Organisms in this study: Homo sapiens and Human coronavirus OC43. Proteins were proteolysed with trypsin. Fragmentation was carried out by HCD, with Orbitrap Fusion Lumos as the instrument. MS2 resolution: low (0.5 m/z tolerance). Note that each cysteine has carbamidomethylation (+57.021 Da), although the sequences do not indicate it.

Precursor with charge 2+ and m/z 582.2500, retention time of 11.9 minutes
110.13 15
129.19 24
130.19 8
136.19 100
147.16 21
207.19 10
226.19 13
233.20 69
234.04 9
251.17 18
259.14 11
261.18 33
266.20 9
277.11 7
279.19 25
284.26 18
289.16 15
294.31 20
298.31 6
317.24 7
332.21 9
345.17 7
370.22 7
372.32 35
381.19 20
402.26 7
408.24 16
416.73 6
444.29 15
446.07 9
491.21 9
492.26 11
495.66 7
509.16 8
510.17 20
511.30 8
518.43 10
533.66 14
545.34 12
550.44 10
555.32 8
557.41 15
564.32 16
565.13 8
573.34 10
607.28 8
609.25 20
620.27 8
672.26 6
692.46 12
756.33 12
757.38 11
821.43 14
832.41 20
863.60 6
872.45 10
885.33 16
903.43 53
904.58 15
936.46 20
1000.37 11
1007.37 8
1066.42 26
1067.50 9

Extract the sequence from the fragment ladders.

With a charge of 2+, the precursor at m/z 582.2500 amounts to 1162.485 Da as a neutral molecule.

y-ion ladder, read starting at the C-terminus, from H2O plus a proton (19.018):
y1 147.16: +128.14 = K/Q
y2 284.26: +137.10 = H
y3 444.29: +160.03 = C(+57.02)
y4 557.41: +113.12 = L/I
y5 672.26: +114.85 = D
y6 832.41: +160.15 = C(+57.02)
y7 903.43: +71.02 = A
y8 1066.42: +162.99 = Y
What is left from the last y ion to MH+: 97.07 = P

The b series goes from the N-terminus, and its starting value is a proton (1.007):
b2 261.18: +260.17 = a gap that may be E + M, or F + L/I, or L/I + M(+15.99), or P + Y (this step gives no order)
b3 332.21: +71.03 = A
b4 492.26: +160.05 = C(+57.02)
b5 607.28: +115.02 = D

Peptide: PYACDICHK | calculated mass: 1162.490 Da. The ladders do not distinguish L from I or K from Q.

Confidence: 0.99
Annotation: 147.16 -> y1, 284.26 -> y2, 444.29 -> y3, 557.41 -> y4, 279.19 -> y4²⁺, 672.26 -> y5, 832.41 -> y6, 416.73 -> y6²⁺, 903.43 -> y7, 1066.42 -> y8, 261.18 -> b2, 332.21 -> b3, 492.26 -> b4, 607.28 -> b5, 509.16 -> b8²⁺, 129.19 -> y1-H2O, 266.20 -> y2-H2O, 233.20 -> a2, 573.34 -> precursor-H2O²⁺, 110.13 -> imm H, 136.19 -> imm Y, 904.58 -> y7 13C, 1067.50 -> y8 13C